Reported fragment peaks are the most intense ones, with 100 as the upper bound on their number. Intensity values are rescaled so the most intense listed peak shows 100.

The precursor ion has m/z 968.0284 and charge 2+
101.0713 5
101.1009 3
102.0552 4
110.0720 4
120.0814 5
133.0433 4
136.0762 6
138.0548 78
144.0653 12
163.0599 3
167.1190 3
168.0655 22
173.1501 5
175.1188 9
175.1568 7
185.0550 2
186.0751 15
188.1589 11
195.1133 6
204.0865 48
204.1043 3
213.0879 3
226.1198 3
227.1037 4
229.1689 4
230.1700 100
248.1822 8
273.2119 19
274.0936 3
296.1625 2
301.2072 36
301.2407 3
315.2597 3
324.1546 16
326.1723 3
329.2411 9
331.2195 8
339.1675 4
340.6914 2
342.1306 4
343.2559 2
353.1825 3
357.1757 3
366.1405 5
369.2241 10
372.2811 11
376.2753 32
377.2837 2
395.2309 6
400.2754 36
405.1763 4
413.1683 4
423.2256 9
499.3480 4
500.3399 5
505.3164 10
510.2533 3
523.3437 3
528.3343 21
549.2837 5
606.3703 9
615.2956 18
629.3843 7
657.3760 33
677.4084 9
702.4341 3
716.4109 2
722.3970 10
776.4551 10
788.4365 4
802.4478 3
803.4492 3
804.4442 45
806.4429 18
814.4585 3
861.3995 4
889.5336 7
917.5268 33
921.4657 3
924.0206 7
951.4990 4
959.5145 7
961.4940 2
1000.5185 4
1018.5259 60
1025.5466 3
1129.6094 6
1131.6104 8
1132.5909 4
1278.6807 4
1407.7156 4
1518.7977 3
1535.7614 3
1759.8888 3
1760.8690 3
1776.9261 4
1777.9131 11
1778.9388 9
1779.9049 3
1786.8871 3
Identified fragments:
376.2753  y1
505.3164  y2
606.3703  y3
677.4084  y4
806.4429  y5
921.4657  y6
1018.5259  y7
1131.6104  y8
1278.6807  y9
1407.7156  y10
1535.7614  y11
301.2072  b1
400.2754  b2
528.3343  b3
657.3760  b4
804.4442  b5
917.5268  b6
1129.6094  b8
788.4365  y5-H2O
1000.5185  y7-H2O
273.2119  a1
372.2811  a2
500.3399  a3
629.3843  a4
776.4551  a5
889.5336  a6
959.5145  precursor-NH3++
213.0879  internal PD
326.1723  internal IPD
339.1675  internal VQE-H2O
342.1306  internal PDE
357.1757  internal VQE
405.1763  internal QEF
413.1683  internal PDEA
101.0713  immonium Q
102.0552  immonium E
120.0814  immonium F
230.1700  tag ion
Peptide call: [TMT6plex]-AVQEFIPDEATEK[TMT6plex] - high
Modified residues: a TMT 6/10/11-plex tag on the N-terminus and a TMT 6/10/11-plex tag on K13
Elemental formula: C81[13C]8H141N17[15N]2O28
Calculated monoisotopic mass: 1934.0403 Da
Matched intensity: 55%
Bond coverage: 12 of 12
Species: Equus caballus
Observed mass: 1934.042 Da

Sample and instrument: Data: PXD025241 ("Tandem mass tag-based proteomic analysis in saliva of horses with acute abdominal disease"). Source organism: Equus caballus. Sample conditions: material: saliva; mixed conditions: acute abdominal disease and healthy horses with pooled internal standard. The digestion used trypsin. Source instrument: Q Exactive Plus.